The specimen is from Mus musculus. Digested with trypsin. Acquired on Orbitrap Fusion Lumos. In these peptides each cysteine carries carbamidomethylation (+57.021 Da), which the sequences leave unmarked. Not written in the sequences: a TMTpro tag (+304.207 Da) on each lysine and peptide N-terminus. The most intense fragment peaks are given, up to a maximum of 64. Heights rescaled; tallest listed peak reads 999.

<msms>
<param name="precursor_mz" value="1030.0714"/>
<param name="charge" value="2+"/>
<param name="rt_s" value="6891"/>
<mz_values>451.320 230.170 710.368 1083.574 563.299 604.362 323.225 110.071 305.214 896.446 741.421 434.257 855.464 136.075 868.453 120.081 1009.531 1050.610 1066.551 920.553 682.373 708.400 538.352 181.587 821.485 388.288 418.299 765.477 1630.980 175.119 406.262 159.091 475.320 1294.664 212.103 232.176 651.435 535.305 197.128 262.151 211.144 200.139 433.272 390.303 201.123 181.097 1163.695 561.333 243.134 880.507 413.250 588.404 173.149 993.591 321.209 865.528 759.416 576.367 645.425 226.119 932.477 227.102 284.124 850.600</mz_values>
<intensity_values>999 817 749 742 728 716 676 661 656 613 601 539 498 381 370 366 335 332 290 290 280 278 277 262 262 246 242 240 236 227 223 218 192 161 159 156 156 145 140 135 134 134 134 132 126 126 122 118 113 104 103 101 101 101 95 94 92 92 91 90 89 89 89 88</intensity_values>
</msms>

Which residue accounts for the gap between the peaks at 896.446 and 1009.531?
A gap of 113.085 fits leucine or isoleucine (L/I), residue mass 113.084.

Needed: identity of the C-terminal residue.
The residue is lysine (K).

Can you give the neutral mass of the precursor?
It comes to 2058.128 Da, via (m/z − 1.00728) × 2.

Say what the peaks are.
451.320: y1
710.368: b3
563.299: b2
305.214: whole tag
896.446: b4
434.257: b1
868.453: a4
120.081: imm(F)
1009.531: b5
1050.610: y7
1066.551: b6
682.373: a3
538.352: y2
765.477: y4
406.262: a1
159.091: imm(W)
1294.664: b8
651.435: y3
535.305: a2
1163.695: y8
880.507: y5
993.591: y6

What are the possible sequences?
  EEFWLGLDNLSK - 0.99